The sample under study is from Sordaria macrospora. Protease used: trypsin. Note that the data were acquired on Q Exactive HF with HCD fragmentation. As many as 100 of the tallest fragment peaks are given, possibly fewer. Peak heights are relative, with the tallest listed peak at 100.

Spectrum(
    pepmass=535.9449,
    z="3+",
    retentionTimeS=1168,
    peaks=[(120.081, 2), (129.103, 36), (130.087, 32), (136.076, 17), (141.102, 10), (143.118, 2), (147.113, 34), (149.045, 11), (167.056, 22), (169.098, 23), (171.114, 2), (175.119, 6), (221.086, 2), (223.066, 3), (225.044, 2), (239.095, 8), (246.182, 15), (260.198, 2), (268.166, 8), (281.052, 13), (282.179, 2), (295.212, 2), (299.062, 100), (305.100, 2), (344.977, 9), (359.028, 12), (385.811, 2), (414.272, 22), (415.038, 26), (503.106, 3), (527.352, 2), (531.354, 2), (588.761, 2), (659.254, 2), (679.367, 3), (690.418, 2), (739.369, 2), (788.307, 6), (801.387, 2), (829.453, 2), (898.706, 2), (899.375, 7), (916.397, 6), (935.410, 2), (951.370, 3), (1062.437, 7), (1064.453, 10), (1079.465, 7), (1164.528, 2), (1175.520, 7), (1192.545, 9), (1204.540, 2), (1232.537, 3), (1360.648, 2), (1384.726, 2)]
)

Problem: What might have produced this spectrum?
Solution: KEEREEDYLPAVK
Match probability: 99%
Alternative assignments: none

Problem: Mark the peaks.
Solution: 129.10: y1-H2O, 130.09: y1-NH3, 136.08: Imm-Y, 147.11: y1, 246.18: y2, 268.17: internal PAV, 282.18: internal LPA, 414.27: y4, 527.35: y5, 690.42: y6, 739.37: y12(2+), 801.39: b6, 899.38: b7-NH3, 916.40: b7, 1062.44: b8-NH3, 1079.47: b8, 1175.52: b9-NH3, 1192.55: b9, 1360.65: b11